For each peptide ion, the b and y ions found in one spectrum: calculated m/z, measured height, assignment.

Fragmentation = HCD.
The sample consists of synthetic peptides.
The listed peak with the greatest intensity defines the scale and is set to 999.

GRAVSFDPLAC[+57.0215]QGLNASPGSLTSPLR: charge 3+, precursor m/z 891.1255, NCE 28
175.12 50 y1+
285.17 20 b3+
384.24 60 b4+
385.26 110 y3+
415.71 80 b8++
464.27 190 y9++
471.27 20 b5+
472.29 90 y4+
507.77 100 b10++
573.34 110 y5+
587.79 40 b11++
600.32 10 y12++
618.34 50 b6+
651.82 20 b12++
680.33 150 b13++
686.42 60 y6+
733.36 509 b7+
736.87 30 b14++
773.45 50 y7+
793.89 30 b15++
829.42 160 y16++
872.93 30 b17++
927.53 999 y9+
943.50 160 b9+
1014.56 689 y10+
1085.59 240 y11+
1174.57 70 b11+
1199.64 320 y12+
1229.62 20 y24++
1302.63 50 b12+
1312.72 60 y13+
1359.65 60 b13+
1369.74 120 y14+
1472.73 50 b14+
1497.80 30 y15+
1657.83 30 y16+
1728.87 10 y17+
1744.84 30 b17+

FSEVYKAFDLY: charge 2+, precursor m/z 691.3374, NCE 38
182.08 999 y1+
235.11 549 b2+
295.17 280 y2+
364.15 490 b3+
463.22 260 b4+
626.28 120 b5+
754.38 70 b6+
756.39 260 y6+
825.41 290 b7+
919.46 190 y7+
972.48 60 b8+
1018.52 60 y8+
1087.51 170 b9+
1147.57 30 y9+
1234.60 30 y10+

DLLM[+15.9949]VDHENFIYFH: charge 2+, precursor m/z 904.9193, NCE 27
156.08 999 y1+
229.12 114 b2+
303.15 590 y2+
342.20 136 b3+
466.21 363 y3+
489.24 159 b4+
579.29 68 y4+
588.31 45 b5+
615.78 114 b10++
672.32 45 b11++
726.36 45 y5+
734.32 159 y11++
753.85 23 b12++
790.86 182 y12++
840.39 114 b7+
847.41 68 y13++
969.43 136 b8+
1083.48 68 b9+
1106.51 91 y8+
1221.53 91 y9+
1230.55 159 b10+
1320.60 68 y10+
1343.63 182 b11+
1506.69 45 b12+

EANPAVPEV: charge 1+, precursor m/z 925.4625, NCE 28
201.09 20 b2+
315.13 230 b3+
344.18 420 y3+
412.18 70 b4+
443.25 100 y4+
483.22 679 b5+
582.29 999 b6+
611.34 120 y6+
679.34 10 b7+

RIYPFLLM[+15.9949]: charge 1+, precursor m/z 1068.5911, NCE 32
433.26 320 b3+
636.34 180 y5+
677.38 150 b5+
790.46 330 b6+
903.55 999 b7+

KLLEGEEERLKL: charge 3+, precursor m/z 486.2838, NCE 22
132.10 325 y1+
242.19 169 b2+
260.20 60 y2+
265.19 72 y4++
329.72 529 y5++
335.69 12 b6++
355.27 36 b3+
394.24 205 y6++
400.21 12 b7++
484.31 48 b4+
487.27 169 y8++
541.33 24 b5+
542.79 72 b9++
551.79 132 y9++
599.33 108 b10++
608.33 722 y10++
663.37 409 b11++
664.87 999 y11++
670.38 60 b6+
787.47 12 y6+
799.42 84 b7+
928.46 12 b8+
973.53 24 y8+
1102.57 12 y9+

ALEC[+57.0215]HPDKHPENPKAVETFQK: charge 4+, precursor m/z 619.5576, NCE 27
147.11 105 y1+
185.13 315 b2+
411.72 53 y7++
463.25 53 y12+++
508.93 210 y13+++
523.29 53 y4+
544.75 105 b9++
551.63 315 y14+++
608.63 53 b16+++
611.26 158 b5+
622.32 263 y16+++
652.33 105 y5+
668.01 158 y17+++
694.36 579 y12++
714.82 105 b12++
721.35 315 y18+++
734.35 53 b19+++
751.40 105 y6+
762.89 105 y13++
764.37 999 y19+++
802.06 158 y20+++
822.44 263 y7+
823.34 210 b7+
932.98 105 y16++

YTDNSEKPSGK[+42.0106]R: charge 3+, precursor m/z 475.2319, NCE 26
175.12 10 y1+
265.12 150 b2+
293.67 110 y5++
357.72 40 y6++
380.15 10 b3+
402.25 20 y3+
422.24 20 y7++
465.75 90 y8++
489.28 40 y4+
494.19 10 b4+
522.78 210 y9++
580.29 999 y10++
586.33 350 y5+
630.81 959 y11++
714.43 30 y6+

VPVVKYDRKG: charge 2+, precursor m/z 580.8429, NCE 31
197.13 200 b2+
296.20 190 b3+
360.24 60 y3+
383.71 20 y6++
395.27 80 b4+
433.25 60 y7++
475.26 40 y4+
482.78 70 y8++
523.36 30 b5+
531.31 999 y9++
543.33 50 b9++
638.33 190 y5+
766.42 240 y6+
801.45 20 b7+
865.49 230 y7+
964.56 160 y8+
1061.61 40 y9+

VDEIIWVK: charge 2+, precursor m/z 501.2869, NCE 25
147.11 120 y1+
215.10 779 b2+
246.18 120 y2+
344.15 330 b3+
432.26 310 y3+
451.75 10 y7++
457.23 110 b4+
545.34 549 y4+
570.31 30 b5+
658.43 360 y5+
756.39 50 b6+
787.47 999 y6+
855.46 10 b7+
902.50 999 y7+

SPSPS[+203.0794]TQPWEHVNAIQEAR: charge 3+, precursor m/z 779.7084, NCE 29
175.12 210 y1+
185.09 729 b2+
246.16 360 y2+
272.12 420 b3+
375.20 70 y3+
503.26 280 y4+
519.28 90 y9++
616.34 200 y5+
687.38 100 y6+
725.37 629 y12++
801.42 759 y7+
839.92 110 y14++
900.49 310 y8+
1033.50 170 y16++
1037.55 310 y9+
1166.59 100 y10+
1449.72 999 y12+

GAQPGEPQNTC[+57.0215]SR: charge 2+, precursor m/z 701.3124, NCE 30
129.07 110 b2+
257.12 100 b3+
262.15 20 y2+
354.18 10 b4+
422.18 30 y3+
431.70 160 y7++
523.23 50 y4+
540.24 90 b6+
573.25 999 y10++
637.27 70 y5+
765.33 20 y6+
862.38 839 y7+
991.43 40 y8+
1048.45 120 y9+
1145.50 799 y10+

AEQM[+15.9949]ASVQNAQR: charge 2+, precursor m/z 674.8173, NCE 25
175.12 190 y1+
201.09 210 b2+
303.18 220 y2+
329.15 360 b3+
374.21 220 y3+
476.18 430 b4+
488.26 460 y4+
510.75 70 y9++
547.22 410 b5+
574.78 929 y10++
616.32 789 y5+
634.25 150 b6+
639.30 90 y11++
715.38 430 y6+
733.32 130 b7+
802.42 999 y7+
861.38 110 b8+
873.45 659 y8+
975.42 60 b9+
1020.49 470 y9+
1046.46 80 b10+
1148.55 70 y10+
1174.52 60 b11+